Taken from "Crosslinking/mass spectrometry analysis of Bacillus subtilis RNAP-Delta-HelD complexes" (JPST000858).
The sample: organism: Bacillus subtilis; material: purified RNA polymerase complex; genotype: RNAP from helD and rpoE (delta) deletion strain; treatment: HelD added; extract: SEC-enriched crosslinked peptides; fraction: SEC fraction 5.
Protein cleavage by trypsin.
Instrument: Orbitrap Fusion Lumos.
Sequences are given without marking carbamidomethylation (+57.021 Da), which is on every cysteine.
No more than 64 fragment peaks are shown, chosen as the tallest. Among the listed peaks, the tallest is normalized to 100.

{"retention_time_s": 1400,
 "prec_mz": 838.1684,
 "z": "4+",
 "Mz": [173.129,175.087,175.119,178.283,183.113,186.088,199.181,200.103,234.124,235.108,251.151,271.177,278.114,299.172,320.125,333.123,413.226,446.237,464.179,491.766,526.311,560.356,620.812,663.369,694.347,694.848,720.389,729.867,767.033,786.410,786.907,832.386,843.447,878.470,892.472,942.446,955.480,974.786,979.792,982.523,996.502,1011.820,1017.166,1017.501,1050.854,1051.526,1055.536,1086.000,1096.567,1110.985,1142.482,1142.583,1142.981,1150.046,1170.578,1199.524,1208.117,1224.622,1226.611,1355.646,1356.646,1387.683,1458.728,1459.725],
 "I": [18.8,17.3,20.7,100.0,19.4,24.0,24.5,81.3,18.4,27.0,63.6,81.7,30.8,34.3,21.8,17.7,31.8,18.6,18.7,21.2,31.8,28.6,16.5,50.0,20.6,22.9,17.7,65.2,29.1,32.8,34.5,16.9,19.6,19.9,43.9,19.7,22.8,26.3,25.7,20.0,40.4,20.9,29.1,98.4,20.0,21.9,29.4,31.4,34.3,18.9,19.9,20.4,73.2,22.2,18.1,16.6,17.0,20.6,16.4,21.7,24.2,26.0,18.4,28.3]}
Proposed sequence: KGAIGEGM[+15.9949]VFKDTDEALLAYQNGYVHLHTR
Estimated confidence: good
Alternative assignments: nothing close
Mods: oxidation on M8
Chemical formula: C148H229N41O46S
Theoretical neutral mass: 3348.6561 Da
Cleavages seen: 11 of 29
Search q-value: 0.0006
Observed mass: 3348.644 Da
Order not shown by the fragments: K1-E15, A16-L17, G23-V25, H28-T29
Labelled peaks: y1 = 175.12, int. GAIG = 299.17, y3 = 413.23, y8^2 = 491.77, y4 = 526.31, y5 = 663.37, y11^2 = 694.35, y11^2+i = 694.85, y12^2 = 729.87, y13^2 = 786.41, y13^2+i = 786.91, y15^2 = 878.47, y8 = 982.52, y9 = 1096.57, y10 = 1224.62, y11 = 1387.68, y12 = 1458.73, y12+i = 1459.73